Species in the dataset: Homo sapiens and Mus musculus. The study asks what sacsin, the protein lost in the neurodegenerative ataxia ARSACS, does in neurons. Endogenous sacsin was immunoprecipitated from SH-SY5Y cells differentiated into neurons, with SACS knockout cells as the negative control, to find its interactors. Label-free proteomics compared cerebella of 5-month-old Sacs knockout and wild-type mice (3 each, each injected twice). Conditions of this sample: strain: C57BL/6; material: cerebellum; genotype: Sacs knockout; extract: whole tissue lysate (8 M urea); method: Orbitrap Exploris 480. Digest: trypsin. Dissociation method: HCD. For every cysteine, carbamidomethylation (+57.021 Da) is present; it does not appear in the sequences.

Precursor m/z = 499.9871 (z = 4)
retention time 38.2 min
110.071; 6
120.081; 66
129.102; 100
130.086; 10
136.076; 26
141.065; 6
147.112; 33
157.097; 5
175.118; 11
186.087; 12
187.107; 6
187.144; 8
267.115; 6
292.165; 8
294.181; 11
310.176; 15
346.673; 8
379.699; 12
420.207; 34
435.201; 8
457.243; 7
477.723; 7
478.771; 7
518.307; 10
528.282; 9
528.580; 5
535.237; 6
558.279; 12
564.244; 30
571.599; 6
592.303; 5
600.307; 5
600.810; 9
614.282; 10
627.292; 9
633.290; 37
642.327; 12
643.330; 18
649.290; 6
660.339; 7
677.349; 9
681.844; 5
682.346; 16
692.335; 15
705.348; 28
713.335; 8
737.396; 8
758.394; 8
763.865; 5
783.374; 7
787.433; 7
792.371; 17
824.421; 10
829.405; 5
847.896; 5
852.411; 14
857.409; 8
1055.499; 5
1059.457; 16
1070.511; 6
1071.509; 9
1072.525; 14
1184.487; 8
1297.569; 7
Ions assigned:
175.12 y1
435.20 y3
564.24 y4
692.34 y5
346.67 y5(2+)
420.21 y6(2+)
477.72 y7(2+)
535.24 y8(2+)
1184.49 y9
1297.57 y10
649.29 y10(2+)
713.34 y11(2+)
763.87 y12(2+)
792.37 y13(2+)
528.58 y13(3+)
571.60 y14(3+)
614.28 y16(3+)
633.29 y17(3+)
157.10 b2
783.37 y13-H2O(2+)
847.90 y14-H2O(2+)
682.35 b8-H2O
129.10 a2
186.09 int(GGA)
120.08 F immonium
Best candidate: VGGAEGTKLDDDFKEMER - 0.99
Modified residues: none
Chemical formula: C83H133N23O32S
Calculated monoisotopic mass: 1995.9208 Da
Precursor mass error: -0.7 ppm
Matched intensity: 52%
Cleavages seen: 15 of 17
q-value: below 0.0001
Residues whose order the peaks leave open: G3-A4, M16-E17